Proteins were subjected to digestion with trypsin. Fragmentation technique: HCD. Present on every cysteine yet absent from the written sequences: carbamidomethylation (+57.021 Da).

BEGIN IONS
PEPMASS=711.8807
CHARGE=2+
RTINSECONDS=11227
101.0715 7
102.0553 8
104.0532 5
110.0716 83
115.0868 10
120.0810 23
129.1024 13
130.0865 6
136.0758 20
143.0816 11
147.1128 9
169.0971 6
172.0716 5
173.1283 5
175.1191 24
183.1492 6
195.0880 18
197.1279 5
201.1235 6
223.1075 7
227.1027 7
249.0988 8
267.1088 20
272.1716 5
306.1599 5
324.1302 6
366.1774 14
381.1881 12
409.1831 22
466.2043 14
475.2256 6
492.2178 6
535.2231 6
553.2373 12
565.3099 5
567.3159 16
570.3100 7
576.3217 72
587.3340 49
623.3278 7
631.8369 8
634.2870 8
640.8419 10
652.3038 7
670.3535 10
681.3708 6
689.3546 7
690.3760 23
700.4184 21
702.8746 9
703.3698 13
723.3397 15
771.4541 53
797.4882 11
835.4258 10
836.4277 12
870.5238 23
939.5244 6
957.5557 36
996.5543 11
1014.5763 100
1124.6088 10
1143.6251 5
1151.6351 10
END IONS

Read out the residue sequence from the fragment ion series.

For the precursor at m/z 711.8807 in charge state 2+, the neutral mass is 1421.747 Da.

y ladder, read from the C-terminal end, beginning with water plus a proton (19.018):
y1 175.1191: +156.1013 = R
y2 306.1599: +131.0408 = M
y? 587.3340: +281.1741 = a stretch that the mass alone does not identify
y? 700.4184: +113.0844 = L/I
y? 771.4541: +71.0357 = A
y? 870.5238: +99.0697 = V
y? 957.5557: +87.0319 = S
y? 1014.5763: +57.0206 = G
y? 1151.6351: +137.0588 = H
Gap from the last y ion to MH+: 271.12 = tentatively D + R, order unknown

Reading from the N-terminal end, the b series starts at a proton (1.007):
b? 143.0816: +142.0743 = a mass that would fit A + A
b? 409.1831: +266.1015 = tentatively E + H, order unknown
b? 466.2043: +57.0212 = G
b? 553.2373: +87.0330 = S
b? 652.3038: +99.0665 = V
b? 723.3397: +71.0359 = A
b? 836.4277: +113.0880 = L/I

Between the cleavages of b 143.0816 and y 1151.6351, by the precursor mass: 129.04 = E

These steps get as far as [gap 142.0743]EHGSVAL[gap 281.1741]MR, leaving the gaps open. L = Leu or Ile.

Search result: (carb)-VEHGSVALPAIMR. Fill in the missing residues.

142.0743 Da is (carb)-V, whose residues add up to 142.074.
281.1741 Da is PAI, whose residues add up to 281.174.
Total: 1421.745 Da calculated, 1421.747 Da from the precursor.

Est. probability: 99%
Identified fragments:
m/z 102.0553: imm E
m/z 104.0532: imm M
m/z 110.0716: imm H
m/z 115.0868: a(1)
m/z 143.0816: b(1)
m/z 169.0971: internal PA
m/z 175.1191: y(1)
m/z 195.0880: internal HG
m/z 249.0988: internal EH-H2O
m/z 267.1088: internal EH
m/z 306.1599: y(2)
m/z 324.1302: internal EHG
m/z 381.1881: a(3)
m/z 409.1831: b(3)
m/z 466.2043: b(4)
m/z 535.2231: b(5)-H2O
m/z 553.2373: b(5)
m/z 567.3159: y(11)-H2O^2
m/z 570.3100: y(5)-NH3
m/z 576.3217: y(11)^2
m/z 587.3340: y(5)
m/z 631.8369: y(12)-H2O^2
m/z 640.8419: y(12)^2
m/z 652.3038: b(6)
m/z 700.4184: y(6)
m/z 702.8746: precursor-H2O^2
m/z 703.3698: precursor-NH3^2
m/z 723.3397: b(7)
m/z 771.4541: y(7)
m/z 836.4277: b(8)
m/z 870.5238: y(8)
m/z 957.5557: y(9)
m/z 1014.5763: y(10)
m/z 1151.6351: y(11)